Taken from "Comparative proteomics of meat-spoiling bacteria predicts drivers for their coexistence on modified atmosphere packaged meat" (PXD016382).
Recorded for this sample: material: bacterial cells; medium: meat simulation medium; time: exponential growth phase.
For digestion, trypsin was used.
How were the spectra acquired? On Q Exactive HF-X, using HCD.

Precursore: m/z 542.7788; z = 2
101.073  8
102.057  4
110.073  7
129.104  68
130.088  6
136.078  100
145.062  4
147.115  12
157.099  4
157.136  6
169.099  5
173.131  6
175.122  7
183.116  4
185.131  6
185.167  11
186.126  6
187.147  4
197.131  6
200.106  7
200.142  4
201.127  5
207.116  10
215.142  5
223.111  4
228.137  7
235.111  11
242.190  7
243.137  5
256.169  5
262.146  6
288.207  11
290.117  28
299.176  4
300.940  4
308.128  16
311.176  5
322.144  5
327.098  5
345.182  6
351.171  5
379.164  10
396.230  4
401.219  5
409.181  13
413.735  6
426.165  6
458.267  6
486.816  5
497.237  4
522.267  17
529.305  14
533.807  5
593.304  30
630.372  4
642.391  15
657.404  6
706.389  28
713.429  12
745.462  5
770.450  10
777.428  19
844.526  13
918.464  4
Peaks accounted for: 136.078 [immonium Y]; 129.104 [y1-H2O]; 593.304 [y5]; 706.389 [y6]; 290.117 [b3-H2O]; 777.428 [y7]; 522.267 [y4]; 308.128 [b3]; 642.391 [y6-CH4SO]; 529.305 [y5-CH4SO]; 409.181 [y3]; 713.429 [y7-CH4SO]; 147.115 [y1]; 235.111 [internal YA]; 379.164 [b4]; 207.116 [internal YA-CO]; 185.131 [internal AL]; 458.267 [y4-CH4SO]; 262.146 [y2]; 130.088 [y1-NH3]; 157.136 [internal AL-CO]; 345.182 [y6-NH3(2+)]; 256.169 [internal ALA]; 351.171 [a4]; 322.144 [internal SYA]; 145.062 [b2]
Proposed sequence: GSYALALM[+15.9949]DK, confident
Molecular formula: C47H77N11O16S
Intensity explained: 67%
Species: Carnobacterium divergens
Neutral mass: 1083.543 Da